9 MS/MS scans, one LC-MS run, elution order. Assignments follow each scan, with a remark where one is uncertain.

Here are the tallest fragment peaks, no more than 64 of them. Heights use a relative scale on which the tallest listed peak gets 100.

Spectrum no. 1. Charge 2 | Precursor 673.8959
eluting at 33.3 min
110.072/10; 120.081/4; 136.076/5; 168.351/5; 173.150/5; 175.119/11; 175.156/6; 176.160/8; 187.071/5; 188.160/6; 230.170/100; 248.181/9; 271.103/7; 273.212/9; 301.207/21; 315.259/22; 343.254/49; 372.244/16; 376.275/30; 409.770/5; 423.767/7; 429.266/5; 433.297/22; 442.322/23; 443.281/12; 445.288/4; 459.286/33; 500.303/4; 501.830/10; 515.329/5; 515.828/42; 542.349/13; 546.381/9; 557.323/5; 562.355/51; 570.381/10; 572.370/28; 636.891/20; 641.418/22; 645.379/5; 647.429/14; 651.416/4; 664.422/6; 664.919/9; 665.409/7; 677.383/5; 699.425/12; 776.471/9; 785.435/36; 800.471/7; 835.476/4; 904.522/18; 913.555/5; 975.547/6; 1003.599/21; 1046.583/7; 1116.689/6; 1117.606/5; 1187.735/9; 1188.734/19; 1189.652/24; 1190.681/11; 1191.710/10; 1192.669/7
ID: [+229.1629]-AAAGGLDWK[+229.1629]
Assignment confidence: 0.99
Cleavage: one end was not made by the enzyme
Order not shown by the fragments: none
Fragment annotation:
y1	376.275
y2	562.355
y3	677.383
y7	975.547
y8	1046.583
b1	301.207
b2	372.244
b3	443.281
b4	500.303
b5	557.323
b7	785.435
a1	273.212
intact tag	230.170

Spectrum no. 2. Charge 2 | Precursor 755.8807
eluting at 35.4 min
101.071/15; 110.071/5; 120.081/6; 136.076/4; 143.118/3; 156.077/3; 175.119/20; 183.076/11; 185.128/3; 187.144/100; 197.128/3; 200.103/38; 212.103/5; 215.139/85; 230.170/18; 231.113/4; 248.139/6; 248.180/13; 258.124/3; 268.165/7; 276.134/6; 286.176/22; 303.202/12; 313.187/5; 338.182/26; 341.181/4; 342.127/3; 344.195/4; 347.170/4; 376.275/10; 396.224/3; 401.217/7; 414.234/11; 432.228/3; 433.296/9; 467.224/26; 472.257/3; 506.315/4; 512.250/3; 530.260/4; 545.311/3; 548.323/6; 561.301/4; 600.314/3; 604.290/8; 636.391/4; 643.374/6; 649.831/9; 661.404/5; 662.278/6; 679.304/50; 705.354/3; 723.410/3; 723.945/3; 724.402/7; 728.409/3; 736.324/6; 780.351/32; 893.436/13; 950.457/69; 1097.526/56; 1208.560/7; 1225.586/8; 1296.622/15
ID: TLAQFGLTPDEYR
Assignment confidence: 0.99
Source protein: Transcriptional regulator (DQK91_08620, A0A6P1ZL39)
Order not shown by the fragments: P9-D10
Fragment annotation:
y1	175.119
y2	338.182
y3	467.224
y5	679.304
y6	780.351
y7	893.436
y8	950.457
y9	1097.526
y10	1225.586
y11	1296.622
y12++	705.354
b2	215.139
b3	286.176
b4	414.234
b5	561.301
y5-NH3	662.278
y10-NH3	1208.560
y10-H2O++	604.290
b2-H2O	197.128
b3-H2O	268.165
b4-H2O	396.224
b6-H2O	600.314
a2	187.144
internal LA	185.128
internal AQ	200.103
internal QF-CO	248.139
internal QF	276.134
internal LAQ	313.187
internal PDE	342.127
internal AQF	347.170
immonium Q	101.071
immonium F	120.081
immonium Y	136.076

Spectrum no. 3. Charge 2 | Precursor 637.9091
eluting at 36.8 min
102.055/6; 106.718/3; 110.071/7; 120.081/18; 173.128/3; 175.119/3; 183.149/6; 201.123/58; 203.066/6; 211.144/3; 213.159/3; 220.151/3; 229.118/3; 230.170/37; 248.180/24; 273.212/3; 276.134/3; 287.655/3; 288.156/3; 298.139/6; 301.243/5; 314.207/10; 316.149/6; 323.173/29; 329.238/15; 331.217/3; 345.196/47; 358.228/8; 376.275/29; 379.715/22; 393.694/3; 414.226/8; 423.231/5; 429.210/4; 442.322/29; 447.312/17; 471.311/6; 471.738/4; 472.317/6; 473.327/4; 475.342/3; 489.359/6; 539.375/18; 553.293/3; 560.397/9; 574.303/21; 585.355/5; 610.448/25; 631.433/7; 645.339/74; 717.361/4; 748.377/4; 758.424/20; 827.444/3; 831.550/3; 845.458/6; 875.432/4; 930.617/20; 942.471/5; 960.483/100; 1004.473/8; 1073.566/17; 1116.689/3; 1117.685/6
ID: [+229.1629]-N[+0.9840]VTGAILK[+229.1629]
Assignment confidence: 0.40
Fragment annotation:
y1	376.275
y2	489.359
y6	831.550
y7	930.617
b1	345.196
intact tag	230.170

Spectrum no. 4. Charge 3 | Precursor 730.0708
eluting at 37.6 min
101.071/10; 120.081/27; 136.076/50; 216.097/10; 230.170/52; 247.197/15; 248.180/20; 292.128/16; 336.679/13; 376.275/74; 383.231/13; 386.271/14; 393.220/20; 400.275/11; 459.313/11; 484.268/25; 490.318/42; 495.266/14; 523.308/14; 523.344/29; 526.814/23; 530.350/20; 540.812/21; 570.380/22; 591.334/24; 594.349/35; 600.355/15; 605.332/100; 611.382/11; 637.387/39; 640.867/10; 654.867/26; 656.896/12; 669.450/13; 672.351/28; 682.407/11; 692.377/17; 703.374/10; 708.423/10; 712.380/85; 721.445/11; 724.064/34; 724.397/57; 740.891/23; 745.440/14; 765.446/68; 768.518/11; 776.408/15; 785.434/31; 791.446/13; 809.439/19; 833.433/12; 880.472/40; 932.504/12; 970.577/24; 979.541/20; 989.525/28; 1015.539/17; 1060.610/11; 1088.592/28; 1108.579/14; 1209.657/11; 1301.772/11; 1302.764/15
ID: [+229.1629]-RPQP[+15.9949]GWLEVDGANFK[+229.1629]
Assignment confidence: 0.75
Fragment annotation:
y1	376.275
y2	523.344
y3	637.387
y4	708.423
y5	765.446
y6	880.472
y7	979.541
y8	1108.579
b1	386.271
b3	611.382
b6++	484.268
b7++	540.812
b8	1209.657
b8++	605.332
b9++	654.867
b10++	712.380
b11++	740.891
b12++	776.408
b13++	833.433
b10-H2O++	703.374
parent-H2O+++	724.064
parent-NH3+++	724.397
immonium Q	101.071
immonium F	120.081
intact tag	230.170

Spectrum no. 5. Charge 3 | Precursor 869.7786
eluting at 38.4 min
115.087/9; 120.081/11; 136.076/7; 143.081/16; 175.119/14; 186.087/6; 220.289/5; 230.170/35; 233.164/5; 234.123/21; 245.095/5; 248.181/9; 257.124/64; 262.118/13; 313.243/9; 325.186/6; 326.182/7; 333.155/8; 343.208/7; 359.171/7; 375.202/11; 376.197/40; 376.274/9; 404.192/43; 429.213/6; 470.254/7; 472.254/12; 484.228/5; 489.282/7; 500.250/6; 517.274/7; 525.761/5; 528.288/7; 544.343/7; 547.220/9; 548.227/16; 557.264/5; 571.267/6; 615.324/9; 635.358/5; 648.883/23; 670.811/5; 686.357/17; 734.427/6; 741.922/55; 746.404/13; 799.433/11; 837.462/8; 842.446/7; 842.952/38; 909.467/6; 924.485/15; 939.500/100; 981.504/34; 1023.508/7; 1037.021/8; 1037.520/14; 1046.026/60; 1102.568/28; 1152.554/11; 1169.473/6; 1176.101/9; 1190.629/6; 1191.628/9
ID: AANFIENYSDWK[+229.1629]PGVASGGAPAR
Assignment confidence: 0.99
Order not shown by the fragments: G14-V15, G18-A20, P21-A22
Fragment annotation:
y1	175.119
y3	343.208
y6	528.288
y7	615.324
y8	686.357
y10	842.446
y11	939.500
y11++	470.254
y12++	648.883
y13++	741.922
y14++	799.433
y15++	842.952
y16++	924.485
y17++	981.504
y18++	1046.026
y19++	1102.568
y20++	1176.101
b2	143.081
b3	257.124
b4	404.192
b5	517.274
y3-NH3	326.182
y18-H2O++	1037.021
y18-NH3++	1037.520
b5-NH3	500.250
a2	115.087
a4	376.197
a5	489.282
internal AN	186.087
internal NF-CO	234.123
internal NF	262.118
internal PGVA	325.186
internal ANF	333.155
internal NFI	375.202
internal WK[+229.1629]	544.343
internal SDWK[+229.1629]	746.404
immonium F	120.081
immonium Y	136.076
intact tag	230.170

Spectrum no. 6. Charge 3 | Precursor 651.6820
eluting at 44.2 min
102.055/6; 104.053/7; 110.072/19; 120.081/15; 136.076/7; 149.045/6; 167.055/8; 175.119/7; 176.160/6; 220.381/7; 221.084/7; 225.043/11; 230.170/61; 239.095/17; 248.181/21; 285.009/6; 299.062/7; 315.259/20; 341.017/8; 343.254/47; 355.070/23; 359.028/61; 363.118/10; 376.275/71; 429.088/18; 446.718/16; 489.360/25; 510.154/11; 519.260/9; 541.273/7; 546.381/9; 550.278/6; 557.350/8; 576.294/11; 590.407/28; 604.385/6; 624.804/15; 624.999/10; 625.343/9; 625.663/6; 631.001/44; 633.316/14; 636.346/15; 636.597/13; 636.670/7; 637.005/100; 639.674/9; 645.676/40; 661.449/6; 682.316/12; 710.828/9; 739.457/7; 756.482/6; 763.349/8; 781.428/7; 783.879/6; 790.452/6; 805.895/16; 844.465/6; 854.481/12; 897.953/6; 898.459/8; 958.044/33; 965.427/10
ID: [+229.1629]-LPVAEDELNDTIK[+229.1629] with a calcium ion in place of two protons (+37.947 Da) (unlocalised)
Assignment confidence: 0.90
Fragment annotation:
y1	376.275
y2	489.360
y3	590.407
y7++	550.278
y12++	805.895
b1	343.254
b5	739.457
b6	854.481
y7-H2O++	541.273
a1	315.259
parent-H2O+++	645.676
internal DE[+37.9469]LN	510.154
immonium E	102.055
intact tag	230.170

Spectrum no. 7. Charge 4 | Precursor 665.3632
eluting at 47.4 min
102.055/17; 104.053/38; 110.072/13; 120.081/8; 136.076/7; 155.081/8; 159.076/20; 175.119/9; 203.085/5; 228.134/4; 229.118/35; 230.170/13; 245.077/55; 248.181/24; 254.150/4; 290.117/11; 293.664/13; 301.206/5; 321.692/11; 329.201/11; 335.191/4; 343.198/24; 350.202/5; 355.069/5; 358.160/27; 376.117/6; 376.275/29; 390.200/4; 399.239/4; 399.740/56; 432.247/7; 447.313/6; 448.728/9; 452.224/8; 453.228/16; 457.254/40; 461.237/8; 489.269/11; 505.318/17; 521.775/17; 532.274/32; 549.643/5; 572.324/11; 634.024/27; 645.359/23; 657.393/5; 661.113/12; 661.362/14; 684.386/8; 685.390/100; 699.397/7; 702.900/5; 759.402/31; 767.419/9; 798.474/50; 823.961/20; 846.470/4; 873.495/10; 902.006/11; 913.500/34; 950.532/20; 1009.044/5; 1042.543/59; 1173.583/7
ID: [+229.1629]-AMGPVIDEM[+15.9949]ASEYEGK[+229.1629]VK[+229.1629] with an M+1 precursor
Assignment confidence: 0.99
Source protein: Thioredoxin (trxA, A0A6P1ZII2)
Order not shown by the fragments: P4-V5, M9-V17
Fragment annotation:
y1	376.275
b1	301.206
b2	432.247
b3	489.269
b5	685.390
b6	798.474
b7	913.500
b8	1042.543
a5	657.393
internal GPV	254.150
internal IDE	358.160
immonium E	102.055
immonium M	104.053
immonium Y	136.076
intact tag	230.170

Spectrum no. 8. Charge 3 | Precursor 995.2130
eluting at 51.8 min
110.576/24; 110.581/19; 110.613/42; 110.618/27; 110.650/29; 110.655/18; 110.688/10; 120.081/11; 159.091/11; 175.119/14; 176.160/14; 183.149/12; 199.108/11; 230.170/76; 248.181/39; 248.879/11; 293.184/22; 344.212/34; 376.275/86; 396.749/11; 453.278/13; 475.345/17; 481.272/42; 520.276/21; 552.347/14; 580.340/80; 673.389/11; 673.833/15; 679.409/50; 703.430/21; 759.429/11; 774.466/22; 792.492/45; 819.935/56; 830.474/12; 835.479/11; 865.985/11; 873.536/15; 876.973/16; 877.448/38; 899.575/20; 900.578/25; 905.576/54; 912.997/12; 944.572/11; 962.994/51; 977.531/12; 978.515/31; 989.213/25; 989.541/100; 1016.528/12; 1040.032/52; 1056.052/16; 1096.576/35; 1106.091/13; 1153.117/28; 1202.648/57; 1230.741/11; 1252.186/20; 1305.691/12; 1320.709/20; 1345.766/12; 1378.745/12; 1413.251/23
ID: [+229.1629]-NHVVILPLDDLSNAASEAVANNVK[+229.1629] and a sodium ion in place of a proton (+21.982 Da), position not fixed by the fragments
Assignment confidence: 0.90
Source protein: D-galactarate dehydratase (DQK91_14340, A0A6P1ZDD1)
Fragment annotation:
y1	376.275
y2	475.345
y4	703.430
y5	774.466
y6	873.536
y7	944.572
y14++	819.935
y15++	877.448
y18++	1040.032
y19++	1096.576
y20++	1153.117
y21++	1202.648
y22++	1252.186
y23++	1320.709
b1	344.212
b2	481.272
b3	580.340
b4	679.409
b5	792.492
b5++	396.749
b6	905.576
b9	1230.741
b10	1345.766
b10++	673.389
b13++	830.474
b14++	865.985
b18++	1056.052
a2	453.278
a3	552.347
parent-H2O+++	989.213
parent-NH3+++	989.541
intact tag	230.170

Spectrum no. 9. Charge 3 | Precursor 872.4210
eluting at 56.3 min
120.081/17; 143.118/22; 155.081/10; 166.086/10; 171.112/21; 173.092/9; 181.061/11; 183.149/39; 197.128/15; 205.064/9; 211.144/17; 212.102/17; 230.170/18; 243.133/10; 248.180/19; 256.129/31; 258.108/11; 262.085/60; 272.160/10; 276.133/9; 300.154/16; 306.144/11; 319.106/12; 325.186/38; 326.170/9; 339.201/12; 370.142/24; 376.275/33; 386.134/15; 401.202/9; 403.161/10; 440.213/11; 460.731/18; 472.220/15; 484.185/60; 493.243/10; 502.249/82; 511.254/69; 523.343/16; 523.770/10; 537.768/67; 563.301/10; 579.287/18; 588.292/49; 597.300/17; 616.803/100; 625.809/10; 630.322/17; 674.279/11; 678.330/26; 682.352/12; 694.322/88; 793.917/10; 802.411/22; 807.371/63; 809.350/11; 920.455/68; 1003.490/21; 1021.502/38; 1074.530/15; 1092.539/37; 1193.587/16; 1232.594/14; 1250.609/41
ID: [+229.1629]-GFEDELTATGIEGAVSDPINM[+15.9949]GF
Assignment confidence: 0.99
Source protein: Glycine betaine/L-proline ABC transporter substrate-binding protein ProX (proX, A0A6P1ZF96)
Cleavage: one end was not made by the enzyme
Order not shown by the fragments: G1-E3, I11-S16, P18-I19, M21-G22
Fragment annotation:
y1	166.086
y3	370.142
y4	484.185
y6	694.322
y7	809.350
b3	563.301
b4	678.330
b5	807.371
b6	920.455
b7	1021.502
b8	1092.539
b9	1193.587
b10	1250.609
y3-CH4SO	306.144
y6-CH4SO	630.322
b7-H2O	1003.490
b8-H2O	1074.530
b10-H2O	1232.594
internal EGA	258.108
internal TGI	272.160
internal GIE	300.154
internal NM[+15.9949]G	319.106
internal PIN	325.186
internal DPI	326.170
internal TGIE	401.202
internal DPIN	440.213
internal PINM[+15.9949]	472.220
immonium F	120.081
intact tag	230.170

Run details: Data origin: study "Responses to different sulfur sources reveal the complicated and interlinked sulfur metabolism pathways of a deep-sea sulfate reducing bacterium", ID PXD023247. Derived from Oceanidesulfovibrio marinus. Recorded for this sample: run type: fraction series; strain: CS1; material: cells. Cleavage enzyme: trypsin. The peptide ions were fragmented by HCD; the mass spectrometer was Q Exactive Plus.